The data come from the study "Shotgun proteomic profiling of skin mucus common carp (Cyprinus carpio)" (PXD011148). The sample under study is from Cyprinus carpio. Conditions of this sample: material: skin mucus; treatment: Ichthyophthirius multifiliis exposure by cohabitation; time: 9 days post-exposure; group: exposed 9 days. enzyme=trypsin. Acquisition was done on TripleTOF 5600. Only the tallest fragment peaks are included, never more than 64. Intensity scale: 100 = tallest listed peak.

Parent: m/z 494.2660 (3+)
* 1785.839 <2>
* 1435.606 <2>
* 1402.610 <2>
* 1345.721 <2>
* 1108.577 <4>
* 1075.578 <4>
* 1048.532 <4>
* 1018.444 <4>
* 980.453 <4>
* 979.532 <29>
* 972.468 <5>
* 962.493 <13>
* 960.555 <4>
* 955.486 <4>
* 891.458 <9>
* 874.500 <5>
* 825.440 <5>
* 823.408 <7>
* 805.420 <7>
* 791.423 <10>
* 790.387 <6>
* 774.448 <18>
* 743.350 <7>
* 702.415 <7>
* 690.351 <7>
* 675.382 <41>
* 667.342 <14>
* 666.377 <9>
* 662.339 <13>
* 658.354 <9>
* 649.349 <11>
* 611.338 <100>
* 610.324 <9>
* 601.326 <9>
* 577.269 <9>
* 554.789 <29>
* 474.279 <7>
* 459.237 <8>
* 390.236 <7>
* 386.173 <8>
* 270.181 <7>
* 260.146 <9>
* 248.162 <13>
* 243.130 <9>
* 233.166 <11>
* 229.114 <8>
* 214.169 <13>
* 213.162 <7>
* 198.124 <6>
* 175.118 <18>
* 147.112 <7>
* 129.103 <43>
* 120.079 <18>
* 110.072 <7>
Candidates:
* MKLEAEIATYRR: 90%
PTMs: none | Chemical formula: C64H109N19O19S | Monoisotopic mass: 1479.7868 Da | Precursor error: -7.2 ppm | Cleavages seen: 7 of 11 | Observed mass: 1479.776 Da
Marked peaks:
175.118: y1+
666.377: y5+
390.236: y6++
979.532: y8+
1108.577: y9+
554.789: y9++
611.338: y10++
675.382: y11++
260.146: b2+
649.349: y5-NH3+
891.458: y7-NH3+
962.493: y8-NH3+